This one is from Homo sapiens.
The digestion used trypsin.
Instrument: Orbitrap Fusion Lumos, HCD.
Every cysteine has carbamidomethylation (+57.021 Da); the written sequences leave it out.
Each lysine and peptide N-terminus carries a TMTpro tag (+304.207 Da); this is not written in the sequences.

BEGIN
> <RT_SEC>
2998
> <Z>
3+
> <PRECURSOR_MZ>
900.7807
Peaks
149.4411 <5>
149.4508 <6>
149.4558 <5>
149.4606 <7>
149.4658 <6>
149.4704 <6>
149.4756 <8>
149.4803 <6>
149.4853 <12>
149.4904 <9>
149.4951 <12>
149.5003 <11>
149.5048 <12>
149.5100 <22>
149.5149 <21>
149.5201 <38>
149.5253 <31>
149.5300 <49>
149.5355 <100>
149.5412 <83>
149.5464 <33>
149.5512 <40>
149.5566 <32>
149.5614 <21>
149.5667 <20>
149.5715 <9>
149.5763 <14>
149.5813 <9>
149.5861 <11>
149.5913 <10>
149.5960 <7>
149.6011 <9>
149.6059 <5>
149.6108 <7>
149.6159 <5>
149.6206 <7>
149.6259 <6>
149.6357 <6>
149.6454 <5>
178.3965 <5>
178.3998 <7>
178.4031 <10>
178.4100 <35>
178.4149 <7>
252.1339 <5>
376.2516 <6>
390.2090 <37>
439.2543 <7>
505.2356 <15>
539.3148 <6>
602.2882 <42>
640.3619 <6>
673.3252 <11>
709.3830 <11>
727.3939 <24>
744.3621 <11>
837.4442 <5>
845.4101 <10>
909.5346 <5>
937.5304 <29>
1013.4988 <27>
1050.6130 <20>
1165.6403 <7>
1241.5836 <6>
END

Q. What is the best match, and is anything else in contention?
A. AYTSPLIDM[Oxidation]FNNPATAAPN[Deamidated]SQR
Chance of being right: 99%

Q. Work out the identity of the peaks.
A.
376.2516 b_1
390.2090 y_3
439.2543 internal PLID
505.2356 y_4
539.3148 b_2
602.2882 y_5
640.3619 b_3
673.3252 y_6
709.3830 b_4-H2O
727.3939 b_4
744.3621 y_7
845.4101 y_8
909.5346 a_6
937.5304 b_6
1013.4988 y_10
1050.6130 b_7
1165.6403 b_8
1241.5836 y_12